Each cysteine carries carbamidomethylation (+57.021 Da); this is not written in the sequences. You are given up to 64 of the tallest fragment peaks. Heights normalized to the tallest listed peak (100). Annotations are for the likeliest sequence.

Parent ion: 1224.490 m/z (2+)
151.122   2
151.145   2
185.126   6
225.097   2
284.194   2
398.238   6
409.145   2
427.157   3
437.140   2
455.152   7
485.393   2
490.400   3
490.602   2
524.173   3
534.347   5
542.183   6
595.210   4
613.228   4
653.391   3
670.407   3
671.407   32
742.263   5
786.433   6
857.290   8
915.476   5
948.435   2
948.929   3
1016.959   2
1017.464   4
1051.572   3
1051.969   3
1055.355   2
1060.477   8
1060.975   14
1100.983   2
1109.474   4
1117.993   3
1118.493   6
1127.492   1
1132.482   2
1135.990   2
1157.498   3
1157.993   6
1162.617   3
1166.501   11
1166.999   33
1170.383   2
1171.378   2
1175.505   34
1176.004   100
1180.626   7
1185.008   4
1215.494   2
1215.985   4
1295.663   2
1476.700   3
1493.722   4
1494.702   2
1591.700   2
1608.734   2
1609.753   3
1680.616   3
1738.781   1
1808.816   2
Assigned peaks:
ion	m/z
y1	185.126
y2	284.194
y3	398.238
y4	534.347
y5	671.407
y6	786.433
y7	915.476
y9	1180.626
y10	1295.663
y12	1591.700
y18++	1109.474
b4	455.152
b5	542.183
b7	742.263
b8	857.290
y9-H2O	1162.617
y12-H3PO4	1493.722
y13-H3PO4	1608.734
y15-H3PO4	1808.816
y16-H3PO4++	948.435
y17-H3PO4++	1016.959
y18-H3PO4++	1060.477
y19-H3PO4++	1117.993
b4-H2O	437.140
b5-H2O	524.173
b6-H2O	595.210
b10-H3PO4	1055.355
b11-H3PO4	1170.383
a4	427.157
prec-H3PO4++	1175.505
prec-H2O++	1215.494
prec-NH3++	1215.985
int(SH)	225.097
y16-H3PO4++ isotope	948.929
y17-H3PO4++ isotope	1017.464
y18-H3PO4++ isotope	1060.975
y19-H3PO4++ isotope	1118.493
y12-H3PO4 isotope	1494.702
y13-H3PO4 isotope	1609.753
Candidates, best first:
1) DDSHSAEDS(ph)EDEK(+8)EDHK(+8)NVR(+10) (99%)
PTMs: phosphorylation on S9, a heavy SILAC label on K13, a heavy SILAC label on K17 and a heavy SILAC label on R20
Molecular formula: C73[13C]18H141N22[15N]8O46P
Matched intensity: 52%
Bond coverage: 14 of 19
Protein: Nuclear ubiquitous casein and cyclin-dependent kinase substrate 1 (NUCKS1, Q9H1E3)
Protein's organism: Homo sapiens

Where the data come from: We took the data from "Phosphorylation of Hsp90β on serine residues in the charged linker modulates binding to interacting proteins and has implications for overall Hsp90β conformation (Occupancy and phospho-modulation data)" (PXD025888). The sample comes from Homo sapiens. These spectra were measured on Orbitrap Fusion.